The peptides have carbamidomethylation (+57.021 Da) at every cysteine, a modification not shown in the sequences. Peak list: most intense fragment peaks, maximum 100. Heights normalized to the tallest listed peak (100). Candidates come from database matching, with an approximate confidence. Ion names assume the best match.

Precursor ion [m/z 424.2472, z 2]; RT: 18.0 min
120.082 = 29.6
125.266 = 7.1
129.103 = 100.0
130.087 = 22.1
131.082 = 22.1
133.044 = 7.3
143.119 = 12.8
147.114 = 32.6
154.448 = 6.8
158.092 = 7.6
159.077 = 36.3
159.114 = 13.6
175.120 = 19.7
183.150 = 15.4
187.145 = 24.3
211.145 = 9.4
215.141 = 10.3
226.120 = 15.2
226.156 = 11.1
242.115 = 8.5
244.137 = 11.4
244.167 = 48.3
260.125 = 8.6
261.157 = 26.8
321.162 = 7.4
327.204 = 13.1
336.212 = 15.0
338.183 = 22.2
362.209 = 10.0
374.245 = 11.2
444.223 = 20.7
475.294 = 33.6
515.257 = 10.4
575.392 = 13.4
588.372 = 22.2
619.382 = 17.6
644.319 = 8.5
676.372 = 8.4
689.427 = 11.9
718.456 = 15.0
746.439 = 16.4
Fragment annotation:
* 129.103 = y1-H2O
* 159.077 = b2
* 475.294 = y4
* 147.114 = y1
* 261.157 = y2
* 588.372 = y5
* 131.082 = a2
* 130.087 = y1-NH3
* 746.439 = y7
* 336.212 = y6-H2O++
* 689.427 = y6
* 374.245 = y3
* 260.125 = b3
* 242.115 = b3-H2O
Call: TGTLTLNK, probability 0.99
Theoretical neutral mass: 846.4811 Da | Precursor error: -1.5 ppm | Backbone bonds with an ion: 7 of 7 | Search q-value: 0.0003 | Residues whose order the peaks leave open: none

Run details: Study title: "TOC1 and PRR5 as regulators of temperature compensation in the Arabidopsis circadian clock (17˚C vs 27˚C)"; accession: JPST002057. The sample is from Arabidopsis thaliana. The proteins underwent trypsin digestion. Recorded with HCD fragmentation (instrument: Orbitrap Exploris 480).